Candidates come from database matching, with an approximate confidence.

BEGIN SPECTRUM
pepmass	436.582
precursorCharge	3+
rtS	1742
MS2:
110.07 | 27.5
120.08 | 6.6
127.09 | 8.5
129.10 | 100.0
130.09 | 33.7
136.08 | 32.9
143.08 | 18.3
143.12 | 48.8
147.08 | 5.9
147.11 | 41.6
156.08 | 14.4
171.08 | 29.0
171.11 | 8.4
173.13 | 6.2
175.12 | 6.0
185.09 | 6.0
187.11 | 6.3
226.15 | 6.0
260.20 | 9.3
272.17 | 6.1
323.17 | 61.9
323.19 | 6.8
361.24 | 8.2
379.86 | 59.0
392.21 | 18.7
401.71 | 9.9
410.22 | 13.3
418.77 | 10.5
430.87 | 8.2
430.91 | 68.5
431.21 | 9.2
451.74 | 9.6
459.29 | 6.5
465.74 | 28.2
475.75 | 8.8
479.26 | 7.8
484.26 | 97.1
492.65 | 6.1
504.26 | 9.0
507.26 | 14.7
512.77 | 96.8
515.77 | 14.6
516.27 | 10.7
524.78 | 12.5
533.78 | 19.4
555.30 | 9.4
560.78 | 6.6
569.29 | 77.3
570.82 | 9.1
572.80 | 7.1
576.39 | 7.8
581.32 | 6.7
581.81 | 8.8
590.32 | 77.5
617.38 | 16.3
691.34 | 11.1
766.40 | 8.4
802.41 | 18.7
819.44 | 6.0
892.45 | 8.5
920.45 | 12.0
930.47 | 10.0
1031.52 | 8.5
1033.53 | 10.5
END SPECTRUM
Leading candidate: KIREYEQTLK
Chance of being right: 99%
Monoisotopic mass: 1306.7245 Da | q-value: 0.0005 | From protein: Homeobox protein cut-like 1 (CUX1, P39880) | Protein positions: 145-154 | Protein's organism: Homo sapiens | Measured neutral mass: 1306.724 Da | Order not fixed by the main ion series: R3-E6
Fragment annotation: y(1)-H2O = 129.10 | y(1)-NH3 = 130.09 | immonium Y = 136.08 | y(1) = 147.11 | y(2) = 260.20 | y(3) = 361.24 | b(6)-NH3++ = 401.71 | b(6)++ = 410.22 | parent-NH3+++ = 430.91 | b(7)-NH3++ = 465.74 | b(8)-H2O++ = 515.77 | b(8)-NH3++ = 516.27 | b(8)++ = 524.78 | y(8)++ = 533.78 | b(9)-NH3++ = 572.80 | b(9)++ = 581.32 | y(9)-NH3++ = 581.81 | y(9)++ = 590.32 | b(6)-NH3 = 802.41 | b(6) = 819.44 | y(7)-H2O = 892.45 | b(7)-NH3 = 930.47 | b(8)-NH3 = 1031.52

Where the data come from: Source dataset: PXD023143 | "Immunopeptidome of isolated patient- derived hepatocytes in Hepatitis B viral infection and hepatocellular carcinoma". Sample from Homo sapiens. Conditions of this sample: extract: HLA-I bound peptides (immunoprecipitation). Protease treatment was omitted before the peptides were measured. The instrument in this experiment was Orbitrap Fusion Lumos; ions were fragmented by HCD.